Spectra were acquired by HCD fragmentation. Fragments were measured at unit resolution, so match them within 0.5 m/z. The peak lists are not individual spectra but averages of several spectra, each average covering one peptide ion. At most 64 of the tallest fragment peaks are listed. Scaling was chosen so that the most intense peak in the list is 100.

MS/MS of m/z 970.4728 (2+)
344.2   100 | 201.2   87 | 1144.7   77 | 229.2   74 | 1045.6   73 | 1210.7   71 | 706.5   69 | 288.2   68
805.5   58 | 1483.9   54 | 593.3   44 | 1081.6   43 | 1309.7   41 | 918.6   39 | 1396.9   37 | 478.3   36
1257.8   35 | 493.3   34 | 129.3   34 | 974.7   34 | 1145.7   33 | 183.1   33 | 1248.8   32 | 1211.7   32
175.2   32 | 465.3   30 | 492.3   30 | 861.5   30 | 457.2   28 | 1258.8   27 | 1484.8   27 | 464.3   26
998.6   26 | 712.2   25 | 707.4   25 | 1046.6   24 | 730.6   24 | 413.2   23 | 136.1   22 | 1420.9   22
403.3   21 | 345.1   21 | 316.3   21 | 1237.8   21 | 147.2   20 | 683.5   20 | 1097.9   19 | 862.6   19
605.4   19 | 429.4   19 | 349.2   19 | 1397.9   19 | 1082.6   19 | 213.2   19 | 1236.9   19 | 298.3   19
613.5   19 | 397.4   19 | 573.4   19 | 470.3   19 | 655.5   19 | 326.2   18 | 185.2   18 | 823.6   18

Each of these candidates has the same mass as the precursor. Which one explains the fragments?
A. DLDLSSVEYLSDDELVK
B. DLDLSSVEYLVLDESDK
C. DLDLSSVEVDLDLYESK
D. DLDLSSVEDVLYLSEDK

Candidate B: DLDLSSVEYLVLDESDK. Tally of matched b and y ions: 14 for A, 18 for B, 12 for C and 14 for D.

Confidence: near certain, 99%
Peak labels: imm(Y) = 136.1, y1 = 147.2, a2 = 201.2, b2 = 229.2, a3 = 316.3, b3-H2O = 326.2, b3 = 344.2, y3 = 349.2, a4 = 429.4, b4 = 457.2, y4 = 478.3, y5 = 593.3, b6-H2O = 613.5, y11^2 = 655.5, y6 = 706.5, y6 isotope = 707.4, b7 = 730.6, y7 = 805.5, y8 = 918.6, y9 = 1081.6, y9 isotope = 1082.6, y10 = 1210.7, y10 isotope = 1211.7, y11 = 1309.7, y12 = 1396.9, y12 isotope = 1397.9, y13 = 1483.9, y13 isotope = 1484.8